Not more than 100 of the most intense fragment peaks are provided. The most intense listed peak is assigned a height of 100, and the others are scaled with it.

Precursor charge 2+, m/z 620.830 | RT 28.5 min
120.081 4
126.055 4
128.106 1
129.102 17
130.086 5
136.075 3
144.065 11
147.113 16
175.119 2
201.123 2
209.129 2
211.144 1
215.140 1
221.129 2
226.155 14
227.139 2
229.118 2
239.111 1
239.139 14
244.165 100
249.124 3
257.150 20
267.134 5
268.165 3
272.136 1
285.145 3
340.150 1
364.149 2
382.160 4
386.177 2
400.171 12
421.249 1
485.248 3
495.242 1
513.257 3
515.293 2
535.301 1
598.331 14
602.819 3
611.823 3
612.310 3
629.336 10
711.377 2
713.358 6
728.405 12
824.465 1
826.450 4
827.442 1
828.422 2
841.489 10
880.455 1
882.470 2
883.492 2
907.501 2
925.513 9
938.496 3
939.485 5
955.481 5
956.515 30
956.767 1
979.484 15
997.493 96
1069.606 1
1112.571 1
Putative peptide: [Acetyl]-EIDLVNRDPK, probability 0.80
Marked peaks: 129.10 y1-H2O, 130.09 y1-NH3, 144.07 a1, 147.11 y1, 201.12 internal ID-CO, 226.16 y2-H2O, 227.14 y2-NH3, 229.12 internal ID, 244.17 y2, 257.15 a2, 267.13 b2-H2O, 272.14 internal RD, 285.15 b2, 382.16 b3-H2O, 386.18 internal NRD, 400.17 b3, 421.25 y7++, 485.25 internal VNRD, 495.24 b4-H2O, 513.26 b4, 515.29 y4, 535.30 y9++, 611.82 precursor-H2O++, 629.34 y5, 711.38 y6-NH3, 728.41 y6, 824.47 y7-NH3, 841.49 y7, 882.47 b7, 938.50 y8-H2O, 939.49 y8-NH3, 956.52 y8, 979.48 b8-H2O, 997.49 b8, 1069.61 y9

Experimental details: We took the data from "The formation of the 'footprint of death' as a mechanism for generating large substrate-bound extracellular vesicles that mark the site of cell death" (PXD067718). Taxonomy: Homo sapiens. A431 cells treated with ABT-737 plus S63845; FOOD enriched in situ by PBS washes and trypsin/EDTA, lysed; SDS-PAGE, 10 bands per lane, in-gel trypsin digestion; nano-LC C18, Orbitrap Eclipse, positive DDA, HCD. Sample details: strain: A431; treatment: BH3-mimetic cocktail (ABT-737 plus S63845); dose: 2.5 µM ABT-737, 0.5 µM S63845. For digestion, trypsin was used. Spectra were acquired by HCD fragmentation; the instrument was Orbitrap Eclipse.